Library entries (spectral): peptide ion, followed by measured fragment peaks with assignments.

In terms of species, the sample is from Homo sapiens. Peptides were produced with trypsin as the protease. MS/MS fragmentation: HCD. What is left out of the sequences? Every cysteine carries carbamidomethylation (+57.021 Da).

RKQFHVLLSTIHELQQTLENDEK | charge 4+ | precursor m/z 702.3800
- 120.081(999) <immonium F>
- 129.102(896) <y_1-H2O+>
- 110.072(868) <immonium H>
- 136.076(633)
- 384.735(311)
- 349.198(256) <b_5++>
- 398.732(256) <b_6++>
- 102.055(253) <immonium E>
- 175.119(235)
- 147.113(234) <y_1+>
- 335.201(233)
- 173.128(216)
- 101.071(201) <immonium Q>
- 258.144(165) <y_2-H2O+>
- 130.086(161) <y_1-NH3+>
- 201.123(160)
- 133.043(146)
- 455.273(135) <b_7++>
- 288.203(130)
- 511.817(125) <b_8++>
- 505.221(109) <y_4+>
- 848.392(105) <y_7+>
- 215.139(101)
- 187.144(99)
- 441.281(95)
- 155.081(91)
- 530.634(89) <b_13+++>
- 185.165(86)
- 200.138(86)
- 159.092(85)
- 596.849(84) <b_10-H2O++>
- 197.128(83)
- 653.383(82)
- 276.155(82) <y_2+>
- 104.053(80)
- 267.108(80)
- 240.134(78)
- 233.128(78)
- 735.868(78)
- 747.354(77) <y_6+>
- 159.077(77)
- 605.855(76) <b_10++>
- 251.149(75)
- 199.180(75)
- 185.092(74)
- 130.065(74)
- 727.360(73)
- 698.389(73)
- 173.092(72)
- 588.346(70)
- 733.305(70)
- 226.118(69)
- 916.504(69)
- 143.118(69)
- 141.102(69)
- 1218.597(69) <y_10+ isotope>
- 975.442(68)
- 426.211(67)
- 181.097(65)
- 212.103(65)
- 531.303(64)
- 227.175(64)
- 662.394(62) <b_11++>
- 183.149(62)
- 183.113(61)
- 785.401(61)
- 796.446(60)
- 909.464(60)
- 157.097(60)
- 243.134(60)
- 233.165(60)
- 976.465(59) <y_8+>
- 795.422(59)
- 143.081(59)
- 1217.600(59) <y_10+>
- 115.087(59)
- 242.149(58)
- 697.392(58) <b_5+>
- 803.404(58)
- 186.124(58)
- 642.296(58)
- 1070.543(57)
- 487.622(57) <b_12+++>
- 858.937(57)
- 217.064(57)
- 1069.536(57)
- 573.276(56)
- 116.071(55)
- 634.267(54) <y_5+>
- 129.066(54)
- 690.369(53)
- 165.102(53)
- 158.092(52)
- 171.112(52)
- 959.436(51) <y_8-NH3+>
- 112.087(51) <immonium R-NH3>
- 103.055(51)
- 775.413(50)
- 795.950(50)
- 171.076(50)
Conf.: confident